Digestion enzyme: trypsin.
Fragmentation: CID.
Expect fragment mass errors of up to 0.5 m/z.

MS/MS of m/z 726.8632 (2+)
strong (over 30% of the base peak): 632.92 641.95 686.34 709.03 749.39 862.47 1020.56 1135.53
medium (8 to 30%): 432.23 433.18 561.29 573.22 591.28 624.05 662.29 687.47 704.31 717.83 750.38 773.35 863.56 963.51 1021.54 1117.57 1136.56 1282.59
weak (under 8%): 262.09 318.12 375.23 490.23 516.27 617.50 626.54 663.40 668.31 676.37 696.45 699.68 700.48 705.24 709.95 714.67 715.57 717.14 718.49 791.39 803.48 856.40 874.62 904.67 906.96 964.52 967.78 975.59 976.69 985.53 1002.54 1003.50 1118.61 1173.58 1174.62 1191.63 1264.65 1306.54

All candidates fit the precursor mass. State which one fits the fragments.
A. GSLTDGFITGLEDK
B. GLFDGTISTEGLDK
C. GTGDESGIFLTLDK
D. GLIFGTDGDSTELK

Answer: B

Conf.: 99%
Peak annotations: y2+ 262.09; y3+ 375.23; y4+ 432.23; y5+ 561.29; y6+ 662.29; y7+ 749.39; y8+ 862.47; y9+ 963.51; y10+ 1020.56; y11+ 1135.53; y12+ 1282.59; y12++ 641.95; b3+ 318.12; b4+ 433.18; b5+ 490.23; b6+ 591.28; b7+ 704.31; b8+ 791.39; b12+ 1191.63; b13+ 1306.54; y10-H2O+ 1002.54; y11-H2O+ 1117.57; y12-H2O+ 1264.65; y12-H2O++ 632.92; b6-H2O+ 573.22; b7-H2O+ 686.34; b8-H2O+ 773.35; b12-H2O+ 1173.58; a7+ 676.37; precursor-H2O++ 717.83; y6+ isotope 663.40; b7-H2O+ isotope 687.47; b7+ isotope 705.24; y7+ isotope 750.38; y8+ isotope 863.56; y9+ isotope 964.52; y11+ isotope 1136.56; b12-H2O+ isotope 1174.62